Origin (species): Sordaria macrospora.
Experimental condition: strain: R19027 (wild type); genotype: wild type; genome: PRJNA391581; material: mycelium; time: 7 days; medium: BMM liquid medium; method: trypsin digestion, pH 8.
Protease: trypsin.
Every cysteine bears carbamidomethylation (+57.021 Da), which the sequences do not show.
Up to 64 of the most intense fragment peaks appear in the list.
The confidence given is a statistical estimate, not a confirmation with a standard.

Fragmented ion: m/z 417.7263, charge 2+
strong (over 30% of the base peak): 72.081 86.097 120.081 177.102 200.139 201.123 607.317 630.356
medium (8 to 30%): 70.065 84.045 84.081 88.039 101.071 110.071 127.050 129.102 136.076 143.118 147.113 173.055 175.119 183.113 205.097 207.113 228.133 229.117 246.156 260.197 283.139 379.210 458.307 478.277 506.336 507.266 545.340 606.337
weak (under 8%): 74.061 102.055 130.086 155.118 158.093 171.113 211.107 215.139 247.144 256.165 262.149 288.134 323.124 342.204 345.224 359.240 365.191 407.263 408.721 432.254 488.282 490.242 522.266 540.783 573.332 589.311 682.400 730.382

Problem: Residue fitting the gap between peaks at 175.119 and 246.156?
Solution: Between the peaks lies a gap of 71.037, matching alanine (A), for which the residue mass is 71.037.

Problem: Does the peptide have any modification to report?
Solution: Negative.

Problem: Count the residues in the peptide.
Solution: A total of 8 residues.

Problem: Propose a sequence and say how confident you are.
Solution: {"GFGDLVAR": 0.99}

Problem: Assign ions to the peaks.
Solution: immonium V (72.081) | immonium L/I (86.097) | immonium D (88.039) | immonium F (120.081) | int VA-CO (143.118) | y1-NH3 (158.093) | int VA (171.113) | int GD (173.055) | y1 (175.119) | a2 (177.102) | int DL-CO (201.123) | b2 (205.097) | int DL (229.117) | y2 (246.156) | y3 (345.224) | precursor-H2O 2+ (408.721) | y4 (458.307) | y5 (573.332) | y6 (630.356)